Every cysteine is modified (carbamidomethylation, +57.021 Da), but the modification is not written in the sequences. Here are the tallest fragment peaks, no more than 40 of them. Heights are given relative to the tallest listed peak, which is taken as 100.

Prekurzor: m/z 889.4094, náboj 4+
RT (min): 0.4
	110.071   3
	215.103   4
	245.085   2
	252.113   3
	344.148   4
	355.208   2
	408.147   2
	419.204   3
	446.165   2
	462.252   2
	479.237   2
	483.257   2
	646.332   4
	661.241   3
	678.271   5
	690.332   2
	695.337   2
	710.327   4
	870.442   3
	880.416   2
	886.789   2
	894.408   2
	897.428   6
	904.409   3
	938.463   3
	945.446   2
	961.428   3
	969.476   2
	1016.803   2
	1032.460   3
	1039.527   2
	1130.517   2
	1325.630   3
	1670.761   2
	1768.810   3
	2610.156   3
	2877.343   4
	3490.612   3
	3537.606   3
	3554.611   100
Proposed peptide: VDEYGNPVAGHGVGTGM(+15.99)GTHGGVGTGAAAGGHYQPM(+15.99)R (prob. 0.90)
PTMs: oxidation on M17 and oxidation on M36 | Chemical formula: C148H224N48O51S2 | Share of listed intensity explained: 81% | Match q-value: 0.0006 | Neutral mass: 3553.608 Da
Peak assignments:
m/z 419.204: y_3
m/z 710.327: y_5
m/z 904.409: y_7
m/z 961.428: y_8
m/z 1032.460: y_9
m/z 1130.517: y_24 2+
m/z 2610.156: y_28
m/z 894.408: y_29 3+
m/z 2877.343: y_31
m/z 1016.803: y_33 3+
m/z 1670.761: y_35 2+
m/z 215.103: b_2
m/z 344.148: b_3
m/z 678.271: b_6
m/z 945.446: b_9
m/z 355.208: y_3-CH4SO
m/z 646.332: y_5-CH4SO
m/z 897.428: y_8-CH4SO
m/z 1325.630: y_14-CH4SO
m/z 661.241: b_6-NH3
m/z 3554.611: precursor
m/z 110.071: imm H

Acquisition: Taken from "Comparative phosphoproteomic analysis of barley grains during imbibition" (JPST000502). Sample conditions: organism: Hordeum vulgare; strain: Golden Promise; material: embryo; extract: phosphopeptide enrichment (HAMMOC, titania). The peptides result from digestion with trypsin. Which instrument? TripleTOF 5600.